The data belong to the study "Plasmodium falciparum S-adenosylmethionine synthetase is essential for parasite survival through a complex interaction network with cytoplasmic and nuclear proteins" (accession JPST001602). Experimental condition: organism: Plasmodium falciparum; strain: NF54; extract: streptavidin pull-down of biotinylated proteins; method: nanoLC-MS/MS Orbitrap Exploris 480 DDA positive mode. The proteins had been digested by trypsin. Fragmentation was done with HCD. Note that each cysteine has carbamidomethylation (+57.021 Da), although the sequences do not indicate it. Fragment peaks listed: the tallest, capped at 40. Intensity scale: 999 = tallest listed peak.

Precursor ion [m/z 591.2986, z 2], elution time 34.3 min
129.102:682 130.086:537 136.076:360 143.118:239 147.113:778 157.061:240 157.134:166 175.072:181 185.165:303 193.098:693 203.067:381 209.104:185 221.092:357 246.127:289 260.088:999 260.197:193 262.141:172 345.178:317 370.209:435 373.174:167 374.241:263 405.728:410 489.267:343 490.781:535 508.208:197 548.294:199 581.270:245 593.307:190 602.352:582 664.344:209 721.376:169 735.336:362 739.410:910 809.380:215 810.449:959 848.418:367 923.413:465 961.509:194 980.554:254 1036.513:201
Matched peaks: 147.113 y1+ +K, 262.141 y2+ +D, 508.208 y4+ +MD, 735.336 y6+ +NL, 848.418 y7+ +L, 961.509 y8+ +L, 221.092 b2+ +GY, 129.102 y1-H2O+, 130.086 y1-NH3+, 193.098 a2+, 136.076 immonium Y
Shortlist:
#1 GYLLNLMDDK | 0.99
PTMs: none; Molecular formula: C52H84N12O17S; Calculated mass: 1180.5798 Da; Error: +2.4 ppm; Bonds covered: 6 of 9; Residues the ladder does not order: G1-Y2, N5-L6, M7-D8